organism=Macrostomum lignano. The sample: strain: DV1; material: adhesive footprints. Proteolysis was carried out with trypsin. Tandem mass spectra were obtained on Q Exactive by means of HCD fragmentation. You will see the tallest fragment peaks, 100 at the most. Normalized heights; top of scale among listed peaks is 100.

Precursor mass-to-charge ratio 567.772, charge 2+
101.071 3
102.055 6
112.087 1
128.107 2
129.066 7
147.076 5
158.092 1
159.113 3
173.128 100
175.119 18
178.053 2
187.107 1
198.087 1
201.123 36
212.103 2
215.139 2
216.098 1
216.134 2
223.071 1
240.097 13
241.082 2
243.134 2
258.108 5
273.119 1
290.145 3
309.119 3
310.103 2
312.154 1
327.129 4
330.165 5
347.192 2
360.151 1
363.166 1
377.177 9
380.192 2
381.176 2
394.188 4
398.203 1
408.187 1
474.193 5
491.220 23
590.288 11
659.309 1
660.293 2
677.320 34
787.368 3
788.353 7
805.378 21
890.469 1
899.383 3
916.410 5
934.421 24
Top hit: SLEQSVNSDR (very strong)
Mods: none | Elemental formula: C44H75N15O20 | Intensity explained: 89% | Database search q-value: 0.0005 | Neutral mass: 1133.529 Da
Peak assignments:
m/z 173.128: a2
m/z 201.123: b2
m/z 677.320: y6
m/z 934.421: y8
m/z 491.220: y4
m/z 805.378: y7
m/z 175.119: y1
m/z 240.097: EQ-18 internal
m/z 590.288: y5
m/z 377.177: y3
m/z 788.353: y7-17
m/z 102.055: immonium E
m/z 916.410: y8-18
m/z 474.193: y4-17
m/z 258.108: EQ internal
m/z 330.165: b3
m/z 394.188: y7-18^2
m/z 101.071: immonium Q
m/z 787.368: y7-18
m/z 159.113: SV-28 internal
m/z 290.145: y2
m/z 243.134: LE internal
m/z 215.139: LE-28 internal
m/z 660.293: y6-17
m/z 187.107: SV internal
m/z 158.092: y1-17
m/z 216.098: QS internal
m/z 312.154: b3-18
m/z 659.309: y6-18
m/z 360.151: y3-17
m/z 112.087: immonium R-17
m/z 198.087: QS-18 internal
m/z 273.119: y2-17